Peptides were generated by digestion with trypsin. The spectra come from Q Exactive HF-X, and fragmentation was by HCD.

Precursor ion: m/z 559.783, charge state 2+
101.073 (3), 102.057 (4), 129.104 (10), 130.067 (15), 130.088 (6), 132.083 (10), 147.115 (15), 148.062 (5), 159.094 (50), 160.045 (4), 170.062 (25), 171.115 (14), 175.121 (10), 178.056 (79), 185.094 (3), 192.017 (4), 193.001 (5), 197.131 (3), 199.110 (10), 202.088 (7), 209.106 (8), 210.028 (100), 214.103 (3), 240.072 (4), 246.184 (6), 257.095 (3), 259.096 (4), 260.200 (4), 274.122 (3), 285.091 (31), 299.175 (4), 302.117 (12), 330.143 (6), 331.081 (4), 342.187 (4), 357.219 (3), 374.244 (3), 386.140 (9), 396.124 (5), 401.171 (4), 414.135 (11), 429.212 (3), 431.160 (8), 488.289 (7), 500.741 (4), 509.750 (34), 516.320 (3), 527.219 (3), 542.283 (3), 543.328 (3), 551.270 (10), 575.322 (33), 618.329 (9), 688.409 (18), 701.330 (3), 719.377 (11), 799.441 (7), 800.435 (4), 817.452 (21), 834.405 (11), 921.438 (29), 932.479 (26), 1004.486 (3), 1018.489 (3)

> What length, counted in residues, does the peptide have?
Its length is 9 residues.

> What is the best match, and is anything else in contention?
1. WDEISNQVK [0.99]

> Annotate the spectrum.
147.115 is y1; 246.184 is y2; 374.244 is y3; 488.289 is y4; 575.322 is y5; 688.409 is y6; 817.452 is y7; 932.479 is y8; 302.117 is b2; 431.160 is b3; 129.104 is y1-H2O; 130.088 is y1-NH3; 357.219 is y3-NH3; 799.441 is y7-H2O; 274.122 is a2; 551.270 is precursor-NH3++; 330.143 is internal SNQ; 429.212 is internal SNQV; 101.073 is Imm-Q; 102.057 is Imm-E; 159.094 is Imm-W

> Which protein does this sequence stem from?
Putative gluconeogenesis factor (KII88_01715, A0AB35FX73, Leuconostoc gelidum), residues 272 to 280 (not unique: other genes encoding it, 1).

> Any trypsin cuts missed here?
Missed sites: 0.